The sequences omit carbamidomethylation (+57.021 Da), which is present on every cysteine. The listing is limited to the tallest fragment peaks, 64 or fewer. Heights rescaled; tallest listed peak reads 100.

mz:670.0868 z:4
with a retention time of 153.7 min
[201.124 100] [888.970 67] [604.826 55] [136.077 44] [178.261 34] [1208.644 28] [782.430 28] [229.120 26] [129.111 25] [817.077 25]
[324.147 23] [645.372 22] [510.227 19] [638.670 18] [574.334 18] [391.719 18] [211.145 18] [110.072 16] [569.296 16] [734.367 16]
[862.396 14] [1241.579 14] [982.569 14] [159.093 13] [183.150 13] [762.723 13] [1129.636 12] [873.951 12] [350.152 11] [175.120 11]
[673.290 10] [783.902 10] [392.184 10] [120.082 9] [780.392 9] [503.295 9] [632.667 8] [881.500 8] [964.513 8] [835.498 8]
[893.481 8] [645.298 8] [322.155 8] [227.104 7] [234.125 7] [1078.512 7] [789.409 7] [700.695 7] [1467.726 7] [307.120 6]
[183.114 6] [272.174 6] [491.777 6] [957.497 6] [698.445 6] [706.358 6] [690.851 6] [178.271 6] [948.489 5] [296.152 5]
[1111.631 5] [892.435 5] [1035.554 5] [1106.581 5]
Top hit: DLYWWHPLVSGDPETVHAAGISAR
Confidence in the match: 99%
Modifications: none | Chemical formula: C123H177N33O35 | Monoisotopic mass: 2676.3085 Da | Precursor error: +3.6 ppm | Explained intensity: 74% | Backbone bonds with an ion: 16 of 23 | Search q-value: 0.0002 | Neutral mass: 2676.318 Da
Peaks accounted for: 110.072: immonium H; 136.077: immonium Y; 159.093: immonium W; 175.120: y1; 183.150: internal PL-CO; 201.124: a2; 211.145: internal PL; 227.104: internal PE; 229.120: b2; 296.152: internal WH-CO; 322.155: internal YW-CO; 324.147: internal WH; 350.152: internal YW; 391.719: y8++; 392.184: b3; 491.777: y10++; 503.295: y5; 510.227: internal WWH; 569.296: internal PLVSGD; 574.334: y6; 604.826: y12++; 638.670: y19+++; 645.372: y7; 673.290: internal YWWH; 690.851: y14++; 700.695: y20+++; 734.367: y15++; 762.723: y21+++; 782.430: y8; 783.902: y16++; 817.077: y22+++; 881.500: y9; 888.970: y18++; 948.489: y19-H2O++; 957.497: y19++; 1208.644: y12; 1467.726: y15

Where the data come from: Source species: Rhizobium etli CFN 42. Conditions of this sample: strain: CFN42; material: bacteroids from root nodules; setting: symbiosis with Phaseolus vulgaris; time: 18 days post-inoculation. Protease for the digest: trypsin. Spectra were recorded on LTQ using HCD fragmentation.